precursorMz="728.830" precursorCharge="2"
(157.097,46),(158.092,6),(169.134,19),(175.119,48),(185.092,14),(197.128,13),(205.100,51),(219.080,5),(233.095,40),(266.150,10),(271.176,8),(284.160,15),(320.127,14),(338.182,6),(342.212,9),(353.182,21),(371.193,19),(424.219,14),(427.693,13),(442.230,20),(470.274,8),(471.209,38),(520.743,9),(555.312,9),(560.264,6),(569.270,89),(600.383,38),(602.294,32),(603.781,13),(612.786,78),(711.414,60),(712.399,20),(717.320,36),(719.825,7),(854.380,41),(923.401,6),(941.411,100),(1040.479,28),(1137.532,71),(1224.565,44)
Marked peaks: int. SP-CO = 157.097, y1-NH3 = 158.092, int. PV-CO = 169.134, y1 = 175.119, int. SP = 185.092, int. PV = 197.128, a2 = 205.100, int. MS = 219.080, b2 = 233.095, int. SPV-H2O = 266.150, int. SPV = 284.160, b3 = 320.127, y2 = 338.182, int. SPVS = 371.193, y6(2+) = 427.693, y7(2+) = 471.209, y8(2+) = 520.743, y9-H2O(2+) = 560.264, y9(2+) = 569.270, y4 = 602.294, y10-H2O(2+) = 603.781, y10(2+) = 612.786, y5 = 717.320, precursor-H2O(2+) = 719.825, y6 = 854.380, y7-H2O = 923.401, y7 = 941.411, y8 = 1040.479, y9 = 1137.532, y10 = 1224.565
Potential peptides:
#1 TMSPVSHDTYYR, probability 99%
Mods: none
Chemical formula: C63H93N17O21S
Calculated monoisotopic mass: 1455.6453 Da
Measured neutral mass: 1455.645 Da
Order not fixed by the main ion series: T1-M2, T9-Y10

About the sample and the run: Digestion protease: trypsin. MS instrument: Orbitrap Fusion.